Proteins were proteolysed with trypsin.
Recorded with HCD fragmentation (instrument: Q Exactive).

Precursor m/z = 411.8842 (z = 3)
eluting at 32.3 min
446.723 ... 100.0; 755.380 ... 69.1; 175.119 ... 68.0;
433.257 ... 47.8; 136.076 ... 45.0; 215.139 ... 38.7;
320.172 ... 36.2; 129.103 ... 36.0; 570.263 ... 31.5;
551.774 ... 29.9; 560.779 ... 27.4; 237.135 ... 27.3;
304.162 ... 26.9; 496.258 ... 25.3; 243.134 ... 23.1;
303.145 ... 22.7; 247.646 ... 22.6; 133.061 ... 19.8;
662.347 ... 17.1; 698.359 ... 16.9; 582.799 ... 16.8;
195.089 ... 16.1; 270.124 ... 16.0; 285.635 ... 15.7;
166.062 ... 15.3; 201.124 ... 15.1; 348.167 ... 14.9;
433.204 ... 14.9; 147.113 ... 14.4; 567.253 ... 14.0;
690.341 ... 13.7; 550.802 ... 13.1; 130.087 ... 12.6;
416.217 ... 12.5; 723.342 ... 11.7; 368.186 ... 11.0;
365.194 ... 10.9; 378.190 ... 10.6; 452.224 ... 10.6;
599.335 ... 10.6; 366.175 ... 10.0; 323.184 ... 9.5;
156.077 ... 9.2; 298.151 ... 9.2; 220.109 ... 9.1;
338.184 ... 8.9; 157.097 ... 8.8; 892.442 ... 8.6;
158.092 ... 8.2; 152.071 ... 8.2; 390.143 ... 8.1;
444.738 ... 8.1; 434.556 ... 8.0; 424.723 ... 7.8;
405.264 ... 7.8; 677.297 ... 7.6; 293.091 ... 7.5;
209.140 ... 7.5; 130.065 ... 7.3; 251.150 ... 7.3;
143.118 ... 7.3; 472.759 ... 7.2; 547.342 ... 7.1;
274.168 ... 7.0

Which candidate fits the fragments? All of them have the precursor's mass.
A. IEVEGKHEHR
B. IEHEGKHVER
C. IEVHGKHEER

The answer is C. For the b and y ions, the match counts are 6 for A, 6 for B and 13 for C.

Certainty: almost certain
What each peak is: 158.092: y1-NH3, 175.119: y1, 195.089: int. HG, 209.140: int. VH-CO, 215.139: a2, 237.135: int. VH, 243.134: b2, 285.635: y4++, 298.151: y7+++, 304.162: y2, 323.184: int. HGK, 348.167: int. EVH-H2O, 366.175: int. EVH, 378.190: y6++, 433.204: y3, 446.723: y7++, 452.224: int. GKHE, 496.258: y8++, 551.774: y9-H2O++, 560.779: y9++, 570.263: y4, 698.359: y5, 755.380: y6, 892.442: y7